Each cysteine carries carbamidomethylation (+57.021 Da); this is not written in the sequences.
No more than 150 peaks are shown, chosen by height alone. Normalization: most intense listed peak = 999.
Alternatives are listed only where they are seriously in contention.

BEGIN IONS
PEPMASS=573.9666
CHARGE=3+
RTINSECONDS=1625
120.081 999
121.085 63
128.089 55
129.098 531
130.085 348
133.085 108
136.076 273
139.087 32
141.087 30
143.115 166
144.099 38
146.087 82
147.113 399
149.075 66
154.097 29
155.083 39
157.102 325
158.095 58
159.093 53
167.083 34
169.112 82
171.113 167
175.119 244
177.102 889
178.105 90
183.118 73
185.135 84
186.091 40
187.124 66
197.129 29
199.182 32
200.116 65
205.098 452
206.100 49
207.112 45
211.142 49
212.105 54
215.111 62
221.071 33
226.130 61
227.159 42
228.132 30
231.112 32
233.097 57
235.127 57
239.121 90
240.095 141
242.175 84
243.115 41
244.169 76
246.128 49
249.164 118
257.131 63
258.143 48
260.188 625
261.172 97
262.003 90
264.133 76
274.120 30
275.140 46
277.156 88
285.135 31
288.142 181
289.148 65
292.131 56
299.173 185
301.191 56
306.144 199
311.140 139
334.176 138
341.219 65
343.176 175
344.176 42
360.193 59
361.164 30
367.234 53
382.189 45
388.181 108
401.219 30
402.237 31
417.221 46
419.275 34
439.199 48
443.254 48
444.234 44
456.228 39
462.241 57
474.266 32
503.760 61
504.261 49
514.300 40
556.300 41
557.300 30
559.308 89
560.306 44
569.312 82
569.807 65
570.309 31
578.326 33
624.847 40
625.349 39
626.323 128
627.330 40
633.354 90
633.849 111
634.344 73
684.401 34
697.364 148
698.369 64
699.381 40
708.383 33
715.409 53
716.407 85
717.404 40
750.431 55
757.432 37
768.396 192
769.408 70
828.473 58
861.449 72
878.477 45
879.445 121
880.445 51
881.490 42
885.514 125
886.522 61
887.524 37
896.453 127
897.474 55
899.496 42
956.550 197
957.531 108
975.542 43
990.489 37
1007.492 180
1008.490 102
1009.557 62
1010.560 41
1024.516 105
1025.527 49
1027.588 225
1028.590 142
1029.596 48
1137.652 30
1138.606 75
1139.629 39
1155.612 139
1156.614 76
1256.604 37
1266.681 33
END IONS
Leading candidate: GFTMQQAAGLRPSDLK
How sure: 99%
Modified residues: none
Elemental formula: C74H122N22O23S
Precursor error: +0.3 ppm
Taxon: Mus musculus
Observed mass: 1718.878 Da
Residues the ladder does not order: G1-F2, M4-Q5, G9-L10, P12-L15
Ions assigned: imm F at 120.081, a2 at 177.102, b2 at 205.098, y1 at 147.113, y1-NH3 at 130.085, y10 at 1027.588, b3 at 306.144, y9 at 956.550, y10+i at 1028.590, y8 at 885.514, y12-H2O^2+i at 633.849, a2+i at 178.105, y12-H2O^2 at 633.354, y5 at 559.308, imm F+i at 121.085, y8+i at 886.522, y6 at 715.409, b2+i at 206.100, y10+2i at 1029.596, y5+i at 560.306, y10^2 at 514.300, y8+2i at 887.524, y11^2 at 578.326, y12-NH3 at 1266.681

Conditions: The sample was taken from Mus musculus. The sample: strain: C57BL/6J; material: retina; extract: global proteome (no glycan enrichment). Digestion: trypsin. The measurements were made on LTQ Orbitrap Velos.